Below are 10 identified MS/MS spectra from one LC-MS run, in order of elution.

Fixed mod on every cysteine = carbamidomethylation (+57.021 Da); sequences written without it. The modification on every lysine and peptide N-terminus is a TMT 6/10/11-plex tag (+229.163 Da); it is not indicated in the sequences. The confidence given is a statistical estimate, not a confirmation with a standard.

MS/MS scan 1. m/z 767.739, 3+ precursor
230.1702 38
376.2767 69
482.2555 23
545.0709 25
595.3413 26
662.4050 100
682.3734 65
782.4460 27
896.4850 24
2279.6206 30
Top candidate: HDLSVNEEGSQTISAQK
Posterior probability: 90%
Molecular formula: C91[13C]8H163N25[15N]2O35
Source protein: Elastase 3 like isoform X1 (ela3l, A0A8M9QDY3)
Protein positions: 88-104
Organism: Danio rerio
Measured neutral mass: 2300.195 Da
Marked peaks:
m/z 230.1702: intact tag
m/z 376.2767: y1
m/z 482.2555: b2
m/z 595.3413: b3
m/z 662.4050: y4
m/z 682.3734: b4

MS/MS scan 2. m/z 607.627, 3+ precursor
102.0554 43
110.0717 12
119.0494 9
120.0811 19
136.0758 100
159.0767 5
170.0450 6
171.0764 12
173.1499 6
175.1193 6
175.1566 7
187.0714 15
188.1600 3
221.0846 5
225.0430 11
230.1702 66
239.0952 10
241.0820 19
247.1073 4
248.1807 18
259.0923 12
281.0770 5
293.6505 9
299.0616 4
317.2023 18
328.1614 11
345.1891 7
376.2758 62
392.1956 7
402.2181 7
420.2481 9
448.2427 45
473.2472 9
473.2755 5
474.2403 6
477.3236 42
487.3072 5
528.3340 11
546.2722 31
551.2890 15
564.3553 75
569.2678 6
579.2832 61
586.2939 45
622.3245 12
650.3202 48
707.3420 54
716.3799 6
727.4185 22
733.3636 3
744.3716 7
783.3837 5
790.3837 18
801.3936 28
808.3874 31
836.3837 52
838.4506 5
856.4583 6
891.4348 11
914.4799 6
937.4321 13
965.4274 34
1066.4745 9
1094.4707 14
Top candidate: SMMAGEEEYSTK
Posterior probability: 99%
Molecular formula: C71[13C]8H127N15[15N]2O27S2
Source protein: Tropomyosin 2 (beta) (tpm2, A0A0R4IAL5)
Protein positions: 170-181
Organism: Danio rerio
Measured neutral mass: 1819.859 Da
Marked peaks:
m/z 102.0554: Imm-E
m/z 136.0758: Imm-Y
m/z 159.0767: internal-GE-28
m/z 187.0714: internal-GE
m/z 230.1702: intact tag
m/z 241.0820: internal-EE-18
m/z 259.0923: internal-EE
m/z 317.2023: b1
m/z 376.2758: y1
m/z 420.2481: a2
m/z 448.2427: b2
m/z 477.3236: y2
m/z 551.2890: a3
m/z 564.3553: y3
m/z 579.2832: b3
m/z 622.3245: a4
m/z 650.3202: b4
m/z 707.3420: b5
m/z 727.4185: y4
m/z 808.3874: a6
m/z 836.3837: b6
m/z 838.4506: y5-18
m/z 856.4583: y5
m/z 937.4321: a7
m/z 965.4274: b7
m/z 1066.4745: a8
m/z 1094.4707: b8

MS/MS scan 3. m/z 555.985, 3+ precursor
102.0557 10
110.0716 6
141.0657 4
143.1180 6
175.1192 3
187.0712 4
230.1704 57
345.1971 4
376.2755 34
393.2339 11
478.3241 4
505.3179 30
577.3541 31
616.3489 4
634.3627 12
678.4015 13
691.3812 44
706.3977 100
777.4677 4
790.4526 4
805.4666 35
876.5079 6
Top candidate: YLAEVAVGEEK
Posterior probability: 99%
Molecular formula: C70[13C]8H126N14[15N]2O23
Source protein: Tyrosine 3-monooxygenase/tryptophan 5-monooxygenase activation protein, beta polypeptide like (ywhabl, Q6PC82)
Protein positions: 128-138
Organism: Danio rerio
Measured neutral mass: 1664.933 Da
Marked peaks:
m/z 102.0557: Imm-E
m/z 187.0712: internal-GE
m/z 230.1704: intact tag
m/z 376.2755: y1
m/z 393.2339: b1
m/z 478.3241: a2
m/z 505.3179: y2
m/z 577.3541: b3
m/z 616.3489: y3-18
m/z 634.3627: y3
m/z 678.4015: a4
m/z 691.3812: y4
m/z 706.3977: b4
m/z 777.4677: a5
m/z 790.4526: y5
m/z 805.4666: b5
m/z 876.5079: b6

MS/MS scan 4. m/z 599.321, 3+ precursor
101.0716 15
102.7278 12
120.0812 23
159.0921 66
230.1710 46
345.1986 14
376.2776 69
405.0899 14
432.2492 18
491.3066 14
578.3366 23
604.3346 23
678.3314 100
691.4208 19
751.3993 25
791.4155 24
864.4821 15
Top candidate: DAFDLWQISDK
Posterior probability: 99%
Molecular formula: C77[13C]8H128N16[15N]2O24
Source protein: Collagen alpha-1(XII) chain (col12a1a, A0AB32TBL0)
Protein positions: 2593-2603
Organism: Danio rerio
Measured neutral mass: 1794.941 Da
Marked peaks:
m/z 101.0716: Imm-Q
m/z 120.0812: Imm-F
m/z 159.0921: Imm-W
m/z 230.1710: intact tag
m/z 345.1986: b1
m/z 376.2776: y1
m/z 491.3066: y2
m/z 578.3366: y3
m/z 678.3314: b4
m/z 691.4208: y4
m/z 791.4155: b5

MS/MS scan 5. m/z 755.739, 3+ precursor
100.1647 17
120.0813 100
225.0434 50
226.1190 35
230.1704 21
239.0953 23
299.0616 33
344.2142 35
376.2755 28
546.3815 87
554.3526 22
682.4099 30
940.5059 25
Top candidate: NPLQNSGFEPGAFMGLK
Posterior probability: 90%
Molecular formula: C97[13C]8H163N23[15N]2O28S
Source protein: Biglycan a isoform X1 (bgna, A0AC58G6Q8)
Protein positions: 194-210
Organism: Danio rerio
Measured neutral mass: 2264.195 Da
Marked peaks:
m/z 120.0813: Imm-F
m/z 226.1190: internal-PGA
m/z 230.1704: intact tag
m/z 344.2142: b1
m/z 376.2755: y1
m/z 546.3815: y3
m/z 554.3526: b3
m/z 682.4099: b4
m/z 940.5059: b7

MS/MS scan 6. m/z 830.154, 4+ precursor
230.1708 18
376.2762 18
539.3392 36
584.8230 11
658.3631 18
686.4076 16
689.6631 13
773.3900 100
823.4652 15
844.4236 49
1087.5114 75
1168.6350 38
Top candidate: VDVDDAQDVAALCGISCMPTFHFYK
Posterior probability: 90%
Molecular formula: C141[13C]8H227N33[15N]2O44S3
Source protein: Thioredoxin (txnb, Q6DGI6)
Protein positions: 59-83
Organism: Danio rerio
Measured neutral mass: 3316.587 Da
Marked peaks:
m/z 230.1708: intact tag
m/z 376.2762: y1
m/z 539.3392: y2
m/z 584.8230: y7^2
m/z 658.3631: b4
m/z 686.4076: y3
m/z 773.3900: b5
m/z 823.4652: y4
m/z 844.4236: b6
m/z 1087.5114: b8
m/z 1168.6350: y7

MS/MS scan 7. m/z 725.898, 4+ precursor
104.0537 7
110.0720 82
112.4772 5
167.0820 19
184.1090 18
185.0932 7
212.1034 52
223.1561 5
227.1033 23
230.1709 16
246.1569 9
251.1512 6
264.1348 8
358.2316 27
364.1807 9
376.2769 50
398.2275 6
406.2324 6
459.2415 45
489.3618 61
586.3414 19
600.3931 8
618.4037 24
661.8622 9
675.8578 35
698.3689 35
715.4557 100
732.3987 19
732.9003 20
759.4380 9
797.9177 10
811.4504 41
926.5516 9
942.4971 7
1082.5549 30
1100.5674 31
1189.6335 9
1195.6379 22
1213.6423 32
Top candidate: NDPAALMASLHLMPSPVPNPEIK
Posterior probability: 99%
Molecular formula: C124[13C]8H216N30[15N]2O36S2
Source protein: Retinal dehydrogenase 2 (aldh1a2, Q90XS8)
Protein positions: 14-36
Organism: Danio rerio
Measured neutral mass: 2899.563 Da
Marked peaks:
m/z 104.0537: Imm-M
m/z 110.0720: Imm-H
m/z 167.0820: internal-PS-18
m/z 184.1090: internal-PN-28
m/z 185.0932: internal-PS
m/z 212.1034: internal-PN
m/z 223.1561: internal-LH-28
m/z 227.1033: internal-PE
m/z 230.1709: intact tag
m/z 251.1512: internal-LH
m/z 358.2316: y4^2
m/z 376.2769: y1
m/z 459.2415: b2
m/z 489.3618: y2
m/z 600.3931: y3-18
m/z 618.4037: y3
m/z 675.8578: b11^2
m/z 698.3689: b5
m/z 715.4557: y4
m/z 732.3987: b12^2
m/z 732.9003: b12^2 iso1
m/z 797.9177: b13^2
m/z 811.4504: b6
m/z 926.5516: y6
m/z 942.4971: b7
m/z 1082.5549: b9-18
m/z 1100.5674: b9
m/z 1195.6379: b10-18
m/z 1213.6423: b10

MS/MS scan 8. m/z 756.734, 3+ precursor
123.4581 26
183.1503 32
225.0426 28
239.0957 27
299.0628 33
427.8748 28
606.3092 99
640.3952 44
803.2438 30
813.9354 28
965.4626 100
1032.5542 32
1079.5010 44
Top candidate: FNDLMDNLPLPEYTK
Posterior probability: 90%
Molecular formula: C98[13C]8H164N20[15N]2O30S
Source protein: Lysine-specific demethylase (kdm3b, A0A8M2BKX2)
Protein positions: 1557-1571
Organism: Danio rerio
Measured neutral mass: 2267.180 Da
Marked peaks:
m/z 606.3092: b3
m/z 640.3952: y3
m/z 965.4626: b6
m/z 1079.5010: b7

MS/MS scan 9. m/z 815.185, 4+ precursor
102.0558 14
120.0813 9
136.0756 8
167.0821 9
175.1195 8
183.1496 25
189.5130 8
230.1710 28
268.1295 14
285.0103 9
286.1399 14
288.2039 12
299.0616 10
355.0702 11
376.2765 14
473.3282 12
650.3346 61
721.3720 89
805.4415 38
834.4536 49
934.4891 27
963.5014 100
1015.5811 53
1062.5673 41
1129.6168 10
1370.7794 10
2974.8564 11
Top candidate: AYADALEVIPSTLAENAGLNPISTVTELR
Posterior probability: 90%
Molecular formula: C141[13C]4H238N35[15N]O48
Source protein: T-complex protein 1 subunit delta (cct4, Q6PH46)
Protein positions: 447-475
Organism: Danio rerio
Measured neutral mass: 3256.711 Da
Marked peaks:
m/z 102.0558: Imm-E
m/z 136.0756: Imm-Y
m/z 175.1195: y1
m/z 230.1710: intact tag
m/z 268.1295: internal-PST-18
m/z 286.1399: internal-PST
m/z 288.2039: y2
m/z 650.3346: b4
m/z 721.3720: b5
m/z 805.4415: y7
m/z 834.4536: b6
m/z 963.5014: b7
m/z 1015.5811: y9
m/z 1062.5673: b8
m/z 1129.6168: y10
m/z 1370.7794: y13

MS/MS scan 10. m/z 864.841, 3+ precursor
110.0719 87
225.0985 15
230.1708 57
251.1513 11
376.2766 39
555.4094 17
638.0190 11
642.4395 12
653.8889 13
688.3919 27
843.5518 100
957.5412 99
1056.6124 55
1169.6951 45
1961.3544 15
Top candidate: ILVSAEDVLHSWAVPSLGIK
Posterior probability: 90%
Molecular formula: C115[13C]8H200N26[15N]2O32
Source protein: Cytochrome c oxidase subunit 2 (mt-co2, Q9MIY7)
Protein positions: 152-171
Organism: Danio rerio
Measured neutral mass: 2591.501 Da
Marked peaks:
m/z 110.0719: Imm-H
m/z 225.0985: internal-HS
m/z 230.1708: intact tag
m/z 251.1513: internal-LH
m/z 376.2766: y1
m/z 555.4094: b3
m/z 642.4395: b4
m/z 653.8889: b10^2
m/z 688.3919: b11-18^2
m/z 843.5518: y6
m/z 957.5412: b7
m/z 1056.6124: b8
m/z 1169.6951: b9

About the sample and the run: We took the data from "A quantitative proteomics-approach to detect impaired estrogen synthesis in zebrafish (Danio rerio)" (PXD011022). The sample derives from Danio rerio. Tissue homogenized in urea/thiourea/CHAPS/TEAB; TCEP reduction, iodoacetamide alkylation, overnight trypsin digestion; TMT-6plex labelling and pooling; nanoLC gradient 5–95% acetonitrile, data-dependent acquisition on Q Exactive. Sample conditions: material: testis; time: 21 days exposure. Enzyme used for proteolysis: trypsin. Which instrument? Q Exactive.